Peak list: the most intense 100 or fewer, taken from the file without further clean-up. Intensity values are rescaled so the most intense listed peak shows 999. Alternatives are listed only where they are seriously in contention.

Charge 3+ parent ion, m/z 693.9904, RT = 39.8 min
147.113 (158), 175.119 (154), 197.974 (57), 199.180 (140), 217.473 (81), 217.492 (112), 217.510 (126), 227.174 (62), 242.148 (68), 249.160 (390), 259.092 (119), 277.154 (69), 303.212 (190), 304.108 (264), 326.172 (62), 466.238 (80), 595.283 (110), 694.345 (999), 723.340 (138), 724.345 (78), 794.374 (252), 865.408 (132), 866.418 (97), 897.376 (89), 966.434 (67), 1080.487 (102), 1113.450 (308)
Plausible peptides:
1. EELQSGVDAANTAAQEYQR [0.90]
Elemental formula: C85H134N26O35; Calculated mass: 2078.9505 Da; Matched intensity: 28%; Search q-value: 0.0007; Source protein: Ras GTPase-activating-like protein IQGAP1 (IQGAP1, A0A3Q1MIB0); Location: 369-387; Protein's organism: Bos taurus; Precursor neutral mass: 2078.949 Da; Residues whose order the peaks leave open: L3-A10, N11-T12, Y17-Q18
Peak identities: 175.119 y1 | 259.092 b2 | 466.238 y3 | 595.283 y4 | 723.340 y5 | 724.345 y5 M+1 | 794.374 y6 | 865.408 y7 | 866.418 y7 M+1 | 1080.487 y9

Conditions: The sample derives from Bos taurus. Peptides were produced with trypsin as the protease. Fragmentation was carried out by HCD, with Q Exactive HF as the instrument.